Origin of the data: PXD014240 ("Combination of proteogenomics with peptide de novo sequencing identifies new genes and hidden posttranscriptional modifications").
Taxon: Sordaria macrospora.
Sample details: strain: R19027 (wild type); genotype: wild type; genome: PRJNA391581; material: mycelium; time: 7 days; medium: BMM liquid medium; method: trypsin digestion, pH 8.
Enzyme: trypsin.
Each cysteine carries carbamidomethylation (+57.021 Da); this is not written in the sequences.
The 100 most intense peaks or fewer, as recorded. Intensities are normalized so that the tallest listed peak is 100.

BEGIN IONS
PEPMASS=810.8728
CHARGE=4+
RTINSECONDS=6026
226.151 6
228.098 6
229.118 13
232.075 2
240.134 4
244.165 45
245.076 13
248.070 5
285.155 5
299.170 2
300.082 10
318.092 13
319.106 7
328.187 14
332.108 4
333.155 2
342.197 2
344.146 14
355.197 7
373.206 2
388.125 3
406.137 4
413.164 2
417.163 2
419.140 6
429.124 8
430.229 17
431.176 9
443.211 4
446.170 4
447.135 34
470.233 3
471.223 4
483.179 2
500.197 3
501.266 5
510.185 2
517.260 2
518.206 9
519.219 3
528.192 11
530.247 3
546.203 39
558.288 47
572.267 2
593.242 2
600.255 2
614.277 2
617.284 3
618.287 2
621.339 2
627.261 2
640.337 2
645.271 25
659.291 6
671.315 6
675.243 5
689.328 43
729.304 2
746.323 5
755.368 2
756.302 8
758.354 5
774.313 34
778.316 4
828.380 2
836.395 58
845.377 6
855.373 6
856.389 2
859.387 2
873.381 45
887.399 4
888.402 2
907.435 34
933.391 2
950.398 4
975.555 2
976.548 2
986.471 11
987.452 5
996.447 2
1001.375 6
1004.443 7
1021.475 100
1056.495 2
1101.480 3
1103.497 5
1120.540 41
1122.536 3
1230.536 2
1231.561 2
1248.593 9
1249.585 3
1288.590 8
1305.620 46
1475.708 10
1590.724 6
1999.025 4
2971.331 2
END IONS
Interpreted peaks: 1021.475: y10; 836.395: y8; 558.288: y6; 1305.620: y13; 873.381: b8; 244.165: y2; 689.328: y7; 1120.540: y11; 546.203: b5; 907.435: y9; 447.135: b4; 774.313: b7; 645.271: b6; 430.229: y4; 328.187: int(EVV); 344.146: int(DEV); 245.076: int(DE); 318.092: b3; 229.118: int(EV); 528.192: b5-18; 986.471: b9; 300.082: b3-18; 518.206: a5; 431.176: int(SDEV); 1248.593: y12; 1288.590: y13-17; 429.124: b4-18; 756.302: b7-18; 319.106: int(SCA); 355.197: y3-18; 1004.443: y10-17; 671.315: y7-18; 855.373: b8-18; 419.140: a4; 248.070: int(SC); 285.155: int(GQV); 746.323: a7; 501.266: y5; 332.108: int(SDE); 406.137: int(SCAS); 443.211: int(DEVV); 627.261: b6-18; 333.155: int(NAF); 299.170: int(LGQ); 373.206: y3; 232.075: int(CA)
Candidates, best first:
* DSDEVVEVISCASSTADGLGQVNAFMGAGEPK (prob. 0.99)
Modifications: only the fixed ones
Molecular formula: C134H214N36O53S2
Precursor mass error: +0.7 ppm
Matched intensity: 83%
Cleavages seen: 19 of 31
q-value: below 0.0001
Protein match: alpha-amylase (SMACR_03618, A0A8S9A1M9)
Location: 452-483
Precursor neutral mass: 3239.462 Da